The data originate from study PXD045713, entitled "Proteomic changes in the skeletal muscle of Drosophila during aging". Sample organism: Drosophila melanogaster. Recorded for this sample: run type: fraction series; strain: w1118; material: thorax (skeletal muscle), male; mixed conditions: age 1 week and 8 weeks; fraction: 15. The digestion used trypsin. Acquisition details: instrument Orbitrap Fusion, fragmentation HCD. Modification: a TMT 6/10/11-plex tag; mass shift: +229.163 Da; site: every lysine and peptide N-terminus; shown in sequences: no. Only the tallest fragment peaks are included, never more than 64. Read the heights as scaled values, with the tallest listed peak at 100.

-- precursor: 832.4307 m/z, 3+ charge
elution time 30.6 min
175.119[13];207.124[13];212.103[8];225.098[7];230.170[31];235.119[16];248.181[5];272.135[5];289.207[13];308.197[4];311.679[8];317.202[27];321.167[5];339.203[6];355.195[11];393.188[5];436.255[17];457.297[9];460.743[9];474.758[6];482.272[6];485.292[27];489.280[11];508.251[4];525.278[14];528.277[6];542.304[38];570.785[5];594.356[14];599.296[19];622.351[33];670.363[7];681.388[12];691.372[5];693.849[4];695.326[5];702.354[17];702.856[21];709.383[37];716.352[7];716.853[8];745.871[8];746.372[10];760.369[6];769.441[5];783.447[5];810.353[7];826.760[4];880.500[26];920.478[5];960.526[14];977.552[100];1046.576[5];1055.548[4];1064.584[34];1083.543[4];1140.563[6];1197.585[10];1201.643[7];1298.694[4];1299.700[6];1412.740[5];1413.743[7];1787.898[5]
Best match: SPAHSPNYGGPHSPPLQPGVNR
Chance of being right: 99%
Modified residues: only the fixed ones
Calculated mass: 2494.2668 Da
Error: +1.4 ppm
Intensity explained: 85%
Bonds covered: 16 of 21
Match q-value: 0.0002
Observed mass: 2494.270 Da
Assigned peaks:
y1: 175.119
internal-PH-CO: 207.124
internal-PN: 212.103
internal-HS: 225.098
whole tag: 230.170
internal-PH: 235.119
y2-NH3: 272.135
a1: 289.207
internal-PPL: 308.197
b4^2: 311.679
b1: 317.202
internal-PLQ: 339.203
b5^2: 355.195
internal-PAHS: 393.188
internal-PPLQ: 436.255
a3: 457.297
b7^2: 460.743
b3: 485.292
y9^2: 489.280
y5-NH3: 525.278
y5: 542.304
b9^2: 570.785
a4: 594.356
b10^2: 599.296
b4: 622.351
y6: 670.363
a5: 681.388
b5-H2O: 691.372
b5: 709.383
b12^2: 716.352
b12^2+i: 716.853
y7: 783.447
parent-NH3^3: 826.760
y8: 880.500
b7: 920.478
y9-NH3: 960.526
y9: 977.552
y10-H2O: 1046.576
a8: 1055.548
y10: 1064.584
b8: 1083.543
b9: 1140.563
b10: 1197.585
y11: 1201.643
y12: 1298.694
y12+i: 1299.700
y14: 1412.740
y14+i: 1413.743